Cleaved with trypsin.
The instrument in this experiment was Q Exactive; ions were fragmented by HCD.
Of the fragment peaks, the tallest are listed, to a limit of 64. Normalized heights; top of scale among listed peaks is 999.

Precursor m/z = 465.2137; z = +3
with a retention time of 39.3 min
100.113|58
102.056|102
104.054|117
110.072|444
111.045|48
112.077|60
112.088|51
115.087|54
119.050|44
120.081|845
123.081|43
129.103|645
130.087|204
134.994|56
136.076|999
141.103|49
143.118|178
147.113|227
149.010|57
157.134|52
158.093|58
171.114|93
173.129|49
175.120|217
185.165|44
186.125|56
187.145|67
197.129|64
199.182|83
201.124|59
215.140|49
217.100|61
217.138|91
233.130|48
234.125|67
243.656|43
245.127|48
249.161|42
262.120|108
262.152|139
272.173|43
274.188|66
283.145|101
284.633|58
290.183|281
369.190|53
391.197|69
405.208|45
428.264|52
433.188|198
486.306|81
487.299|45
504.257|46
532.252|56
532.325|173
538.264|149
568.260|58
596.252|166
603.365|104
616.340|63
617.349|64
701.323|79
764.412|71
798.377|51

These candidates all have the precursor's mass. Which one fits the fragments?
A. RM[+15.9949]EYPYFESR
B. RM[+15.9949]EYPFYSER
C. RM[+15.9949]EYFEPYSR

Answer: A

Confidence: high
Peaks accounted for: 102.06 -> imm(E) | 104.05 -> imm(M) | 112.09 -> imm(R-NH3) | 120.08 -> imm(F) | 136.08 -> imm(Y) | 158.09 -> y1-NH3 | 175.12 -> y1 | 217.10 -> b3^2 | 245.13 -> y2-NH3 | 262.15 -> y2 | 369.19 -> b3-CH4SO | 391.20 -> y3 | 433.19 -> b3 | 532.25 -> b4-CH4SO | 538.26 -> y4 | 568.26 -> a4 | 596.25 -> b4 | 701.32 -> y5 | 798.38 -> y6